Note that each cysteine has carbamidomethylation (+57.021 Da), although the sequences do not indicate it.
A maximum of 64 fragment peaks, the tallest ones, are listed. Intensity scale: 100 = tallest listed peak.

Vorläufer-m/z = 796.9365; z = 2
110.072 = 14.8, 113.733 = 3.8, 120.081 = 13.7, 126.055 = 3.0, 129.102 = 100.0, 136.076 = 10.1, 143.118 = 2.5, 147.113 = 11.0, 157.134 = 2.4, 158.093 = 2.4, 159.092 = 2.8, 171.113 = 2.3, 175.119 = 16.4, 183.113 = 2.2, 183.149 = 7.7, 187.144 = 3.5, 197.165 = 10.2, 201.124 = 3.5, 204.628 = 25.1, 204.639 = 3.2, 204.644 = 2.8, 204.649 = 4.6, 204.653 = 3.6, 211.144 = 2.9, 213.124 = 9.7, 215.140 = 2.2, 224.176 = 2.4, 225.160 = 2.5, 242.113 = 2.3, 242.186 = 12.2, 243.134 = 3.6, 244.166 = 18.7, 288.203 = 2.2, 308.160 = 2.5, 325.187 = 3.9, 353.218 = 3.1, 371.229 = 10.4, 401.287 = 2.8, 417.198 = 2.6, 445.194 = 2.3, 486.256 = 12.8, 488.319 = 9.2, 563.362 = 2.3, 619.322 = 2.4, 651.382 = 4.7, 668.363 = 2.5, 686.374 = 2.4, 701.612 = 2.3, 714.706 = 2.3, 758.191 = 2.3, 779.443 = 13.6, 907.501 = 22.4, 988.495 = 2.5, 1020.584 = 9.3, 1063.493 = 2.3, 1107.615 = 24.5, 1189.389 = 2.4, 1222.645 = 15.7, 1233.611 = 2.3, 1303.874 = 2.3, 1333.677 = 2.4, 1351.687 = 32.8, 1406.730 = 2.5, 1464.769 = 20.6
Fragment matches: 175.119 (y1), 288.203 (y2), 401.287 (y3), 488.319 (y4), 651.382 (y5), 779.443 (y6), 907.501 (y7), 1020.584 (y8), 1107.615 (y9), 1222.645 (y10), 1351.687 (y11), 1464.769 (y12), 242.186 (b2), 371.229 (b3), 486.256 (b4), 686.374 (b6), 158.093 (y1-NH3), 1333.677 (y11-H2O), 224.176 (b2-H2O), 225.160 (b2-NH3), 353.218 (b3-H2O), 668.363 (b6-H2O), 183.113 (SI-H2O internal), 201.124 (SI internal), 215.140 (LE-CO internal), 243.134 (LE internal), 445.194 (LEDS internal), 136.076 (immonium Y)
Best hit: KLEDSIQQYSLLR
Confidence: 99%
Alternatives: -
Modifications: none | Matched intensity: 47% | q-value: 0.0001

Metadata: Digested with trypsin. These spectra were measured on Q Exactive.